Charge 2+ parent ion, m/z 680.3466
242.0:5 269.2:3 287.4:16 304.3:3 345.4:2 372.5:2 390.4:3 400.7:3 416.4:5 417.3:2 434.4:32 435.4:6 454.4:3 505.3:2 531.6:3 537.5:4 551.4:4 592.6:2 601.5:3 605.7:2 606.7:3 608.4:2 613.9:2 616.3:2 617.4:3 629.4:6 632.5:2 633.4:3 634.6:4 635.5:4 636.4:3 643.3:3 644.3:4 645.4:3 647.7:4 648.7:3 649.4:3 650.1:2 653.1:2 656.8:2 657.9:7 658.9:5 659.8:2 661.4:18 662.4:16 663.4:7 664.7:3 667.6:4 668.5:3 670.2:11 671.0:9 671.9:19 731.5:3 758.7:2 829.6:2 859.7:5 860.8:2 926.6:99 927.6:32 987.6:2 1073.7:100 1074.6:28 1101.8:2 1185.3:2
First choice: [+57.0215]-TKFPAEQYYR
Certainty: favoured, 70%
Fragment annotation:
242.0 5 unassigned
269.2 3 unassigned
287.4 16 b2
304.3 3 unassigned
345.4 2 unassigned
372.5 2 unassigned
390.4 3 unassigned
400.7 3 unassigned
416.4 5 b3-H2O
417.3 2 unassigned
434.4 32 b3
435.4 6 b3 M+1
454.4 3 unassigned
505.3 2 unassigned
531.6 3 b4
537.5 4 y8^2
551.4 4 unassigned
592.6 2 unassigned
601.5 3 y9^2
605.7 2 unassigned
606.7 3 unassigned
608.4 2 unassigned
613.9 2 unassigned
616.3 2 unassigned
617.4 3 unassigned
629.4 6 y4
632.5 2 unassigned
633.4 3 unassigned
634.6 4 unassigned
635.5 4 unassigned
636.4 3 unassigned
643.3 3 unassigned
644.3 4 unassigned
645.4 3 unassigned
647.7 4 unassigned
648.7 3 unassigned
649.4 3 unassigned
650.1 2 unassigned
653.1 2 unassigned
656.8 2 unassigned
657.9 7 unassigned
658.9 5 unassigned
659.8 2 unassigned
661.4 18 unassigned
662.4 16 unassigned
663.4 7 unassigned
664.7 3 unassigned
667.6 4 unassigned
668.5 3 unassigned
670.2 11 unassigned
671.0 9 unassigned
671.9 19 unassigned
731.5 3 b6
758.7 2 unassigned
829.6 2 unassigned
859.7 5 b7
860.8 2 b7 M+1
926.6 99 y7
927.6 32 y7 M+1
987.6 2 unassigned
1073.7 100 y8
1074.6 28 y8 M+1
1101.8 2 unassigned
1185.3 2 unassigned

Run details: Organism: Mus musculus. Serum-free BMDM media (24 h) concentrated with Amicon filters, 10% SDS-PAGE, lane cut into 16 slices, in-gel trypsin digestion; nLC-ESI-MS/MS on LTQ-Orbitrap XL with Easy nLC, C18 Reprosil column, water-acetonitrile gradient. Experimental condition: run type: fraction series; material: bone marrow-derived macrophage conditioned medium; medium: serum-free medium; time: 24 hours culture; extract: SDS-PAGE gel slices, in-gel trypsin digest. The protease here was trypsin. MS2 resolution: low (0.5 m/z tolerance).